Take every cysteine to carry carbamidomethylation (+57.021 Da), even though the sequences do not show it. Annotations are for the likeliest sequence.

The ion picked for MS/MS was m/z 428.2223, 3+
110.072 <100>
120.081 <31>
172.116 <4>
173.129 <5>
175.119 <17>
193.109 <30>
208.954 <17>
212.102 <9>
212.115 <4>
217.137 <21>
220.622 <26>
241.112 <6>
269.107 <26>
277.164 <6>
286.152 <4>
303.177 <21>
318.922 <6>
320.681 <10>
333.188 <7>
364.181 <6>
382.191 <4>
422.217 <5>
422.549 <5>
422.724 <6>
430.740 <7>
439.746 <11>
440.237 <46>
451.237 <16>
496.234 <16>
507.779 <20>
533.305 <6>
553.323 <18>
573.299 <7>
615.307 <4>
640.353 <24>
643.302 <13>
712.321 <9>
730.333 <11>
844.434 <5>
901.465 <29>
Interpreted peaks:
m/z 175.119: y1
m/z 303.177: y2
m/z 440.237: y3
m/z 220.622: y3²⁺
m/z 553.323: y4
m/z 277.164: y4²⁺
m/z 640.353: y5
m/z 320.681: y5²⁺
m/z 422.724: y7²⁺
m/z 901.465: y8
m/z 451.237: y8²⁺
m/z 507.779: y9²⁺
m/z 573.299: y10²⁺
m/z 269.107: b2
m/z 382.191: b3
m/z 496.234: b5
m/z 643.302: b6
m/z 730.333: b7
m/z 422.217: b8²⁺
m/z 286.152: y2-NH3
m/z 364.181: b3-H2O
m/z 712.321: b7-H2O
m/z 241.112: a2
m/z 615.307: a6
m/z 422.549: precursor-NH3³⁺
m/z 110.072: immonium H
m/z 120.081: immonium F
Sequence: HMIGGFSLHQR
Certainty: 99%
Also possible: none
Modifications: none; Molecular formula: C56H87N19O14S; Theoretical neutral mass: 1281.6401 Da; Error: +3.9 ppm; Matched intensity: 79%; From protein: Zinc finger protein 445 (ZNF445, P59923); Neutral mass: 1281.645 Da

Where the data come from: Origin (species): Homo sapiens. Sample conditions: strain: U2OS; material: cells; method: Q Exactive HF; fraction: F6. The digesting enzyme was trypsin. For these spectra the fragmentation method was HCD.